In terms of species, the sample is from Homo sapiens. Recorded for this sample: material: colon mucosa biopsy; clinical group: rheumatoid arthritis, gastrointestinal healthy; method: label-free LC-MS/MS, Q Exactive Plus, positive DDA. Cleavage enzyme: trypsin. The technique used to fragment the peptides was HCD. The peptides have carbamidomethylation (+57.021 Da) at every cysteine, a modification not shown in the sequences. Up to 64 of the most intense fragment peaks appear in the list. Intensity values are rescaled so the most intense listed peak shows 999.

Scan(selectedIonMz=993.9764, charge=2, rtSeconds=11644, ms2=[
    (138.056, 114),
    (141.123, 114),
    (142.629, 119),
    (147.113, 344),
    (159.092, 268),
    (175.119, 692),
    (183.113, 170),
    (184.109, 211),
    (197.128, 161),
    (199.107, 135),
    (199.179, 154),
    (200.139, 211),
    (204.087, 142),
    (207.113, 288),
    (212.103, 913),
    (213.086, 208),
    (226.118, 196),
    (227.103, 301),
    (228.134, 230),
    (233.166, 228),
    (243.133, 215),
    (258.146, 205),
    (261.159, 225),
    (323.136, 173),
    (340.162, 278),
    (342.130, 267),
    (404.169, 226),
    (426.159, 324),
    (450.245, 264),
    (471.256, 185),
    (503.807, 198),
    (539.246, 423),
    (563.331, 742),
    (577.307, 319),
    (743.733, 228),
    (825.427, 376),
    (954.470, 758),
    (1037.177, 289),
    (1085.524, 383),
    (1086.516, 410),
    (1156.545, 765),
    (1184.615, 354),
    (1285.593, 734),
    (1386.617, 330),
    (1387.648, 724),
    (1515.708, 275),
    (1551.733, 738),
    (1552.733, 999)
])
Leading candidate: FIPNQTEAMEFDIFQR as its M+1 isotope (90%)
Modified residues: none | Bond coverage: 9 of 15 | Protein's organism: Homo sapiens | Neutral mass: 1985.938 Da (M+1 peak) | Order not shown by the fragments: F1-I2, P3-T6, F11-D12, F14-Q15
Interpreted peaks: 175.119 = y1, 233.166 = a2, 261.159 = b2, 340.162 = internal PNQ, 450.245 = y3, 563.331 = y4, 825.427 = y6, 954.470 = y7, 1085.524 = y8, 1156.545 = y9, 1285.593 = y10